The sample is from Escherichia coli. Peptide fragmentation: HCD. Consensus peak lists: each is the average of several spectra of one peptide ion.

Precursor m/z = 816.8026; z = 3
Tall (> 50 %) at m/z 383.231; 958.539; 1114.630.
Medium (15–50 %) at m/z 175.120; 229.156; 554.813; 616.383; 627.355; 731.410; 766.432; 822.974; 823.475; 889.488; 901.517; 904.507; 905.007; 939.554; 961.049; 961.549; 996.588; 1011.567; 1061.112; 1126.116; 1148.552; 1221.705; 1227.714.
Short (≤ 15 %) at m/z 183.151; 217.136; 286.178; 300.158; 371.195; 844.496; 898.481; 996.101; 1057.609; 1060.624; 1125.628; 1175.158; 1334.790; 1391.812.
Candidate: LSQELNGRLPIIGVGGIDSVIAAR
Estimated probability: 0.99
Modifications: none; Chemical formula: C107H186N32O33; Calculated monoisotopic mass: 2447.3860 Da; Intensity explained: 52%; Cleavages seen: 15 of 23; Residues the ladder does not order: L1-Q3, N6-R8, S19-A23
Peak annotations:
175.12 y1
371.20 int QEL
554.81 b10++
616.38 y6
731.41 y7
844.50 y8
898.48 b8
901.52 y9
939.55 y19++
958.54 y10
996.10 y20++
996.59 y20++ M+1
1011.57 b9
1057.61 y11
1060.62 y21++
1061.11 y21++ M+1
1114.63 y12
1221.71 b11
1227.71 y13
1334.79 b12
1391.81 b13